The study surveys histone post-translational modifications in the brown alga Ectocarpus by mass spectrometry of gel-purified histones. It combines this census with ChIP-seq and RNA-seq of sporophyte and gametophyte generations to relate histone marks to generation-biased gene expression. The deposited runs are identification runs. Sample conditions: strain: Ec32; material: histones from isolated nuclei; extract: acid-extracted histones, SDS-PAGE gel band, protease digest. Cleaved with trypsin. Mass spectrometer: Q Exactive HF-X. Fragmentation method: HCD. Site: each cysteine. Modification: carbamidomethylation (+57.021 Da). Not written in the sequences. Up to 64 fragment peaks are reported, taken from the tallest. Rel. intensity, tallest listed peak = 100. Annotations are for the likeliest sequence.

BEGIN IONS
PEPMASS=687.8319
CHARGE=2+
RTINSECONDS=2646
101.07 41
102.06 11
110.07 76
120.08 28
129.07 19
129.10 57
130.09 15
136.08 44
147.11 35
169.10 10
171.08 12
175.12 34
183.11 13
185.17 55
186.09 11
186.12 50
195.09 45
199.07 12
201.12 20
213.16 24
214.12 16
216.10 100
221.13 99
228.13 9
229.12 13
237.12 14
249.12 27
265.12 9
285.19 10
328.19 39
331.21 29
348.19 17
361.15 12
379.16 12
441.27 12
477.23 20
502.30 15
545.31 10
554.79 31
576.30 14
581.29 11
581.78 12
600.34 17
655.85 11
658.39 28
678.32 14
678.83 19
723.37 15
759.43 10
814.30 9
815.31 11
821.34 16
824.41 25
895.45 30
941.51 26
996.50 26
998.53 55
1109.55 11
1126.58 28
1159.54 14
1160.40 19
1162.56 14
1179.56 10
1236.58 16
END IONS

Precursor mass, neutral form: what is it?
Using (m/z − 1.00728) × 2, the mass is 1373.649 Da.

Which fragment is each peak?
- 147.11: y1
- 348.19: y3
- 477.23: y4
- 576.30: y5
- 723.37: y6
- 824.41: y7
- 895.45: y8
- 996.50: y9
- 216.10: b2
- 379.16: b3
- 129.10: y1-H2O
- 130.09: y1-NH3
- 199.07: b2-NH3
- 361.15: b3-H2O
- 678.83: p-H2O^2
- 102.06: Imm-E
- 120.08: Imm-F
- 136.08: Imm-Y

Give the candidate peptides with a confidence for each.
TNYTATFVENSK
Confidence: 99%

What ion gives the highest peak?
What appears at m/z 216.10 is b2, namely the first 2 residues (TN), charge 1+.